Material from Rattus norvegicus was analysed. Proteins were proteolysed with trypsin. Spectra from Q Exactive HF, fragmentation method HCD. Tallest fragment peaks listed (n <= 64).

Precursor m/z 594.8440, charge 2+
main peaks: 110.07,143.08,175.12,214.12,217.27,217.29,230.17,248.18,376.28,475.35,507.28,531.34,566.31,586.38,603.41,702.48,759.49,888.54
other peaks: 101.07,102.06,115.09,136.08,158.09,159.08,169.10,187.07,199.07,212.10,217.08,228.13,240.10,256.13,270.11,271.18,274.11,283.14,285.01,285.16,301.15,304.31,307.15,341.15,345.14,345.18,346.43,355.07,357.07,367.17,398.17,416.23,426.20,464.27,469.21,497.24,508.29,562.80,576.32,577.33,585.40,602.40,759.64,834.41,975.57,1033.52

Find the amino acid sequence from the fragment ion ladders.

A neutral mass of 1187.673 Da follows from the precursor at m/z 594.8440 with charge 2+.

y ladder, read from the C-terminal end, beginning with water plus a proton (19.018):
y1 376.28: +357.26 = K(+229.16)
y2 475.35: +99.07 = V
y3 603.41: +128.06 = Q
y4 702.48: +99.07 = V
y5 759.49: +57.01 = G
y6 888.54: +129.05 = E
y7 975.57: +87.03 = S
From the final y ion to the full peptide (MH+): 213.11 = perhaps G + R, or N + V (order unknown)

b series (read from the N-terminus; start 1.007, a proton):
b2 143.08: +142.07 = tentatively A + A
b3 214.12: +71.04 = A
b4 301.15: +87.03 = S

Together the steps give <142.07>ASEGVQVK[TMT6plex], with each open stretch written as its mass.

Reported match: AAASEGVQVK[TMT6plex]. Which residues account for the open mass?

Gap 142.07 -> AA (142.074)
Calculated mass 1187.671 Da; observed 1187.673 Da.

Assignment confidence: 99%
Fragment assignments:
376.28 → y1
603.41 → y3
759.49 → y5
475.35 → y2
143.08 → b2
230.17 → cleaved tag
586.38 → y3-NH3
702.48 → y4
888.54 → y6
214.12 → b3
115.09 → a2
274.11 → SEG internal
283.14 → b4-H2O
217.08 → SE internal
159.08 → AS internal
975.57 → y7
102.06 → Imm-E
469.21 → b6-H2O
101.07 → Imm-Q
301.15 → b4
345.14 → ASEG internal
228.13 → VQ internal
199.07 → SE-H2O internal
187.07 → EG internal
285.16 → GVQ internal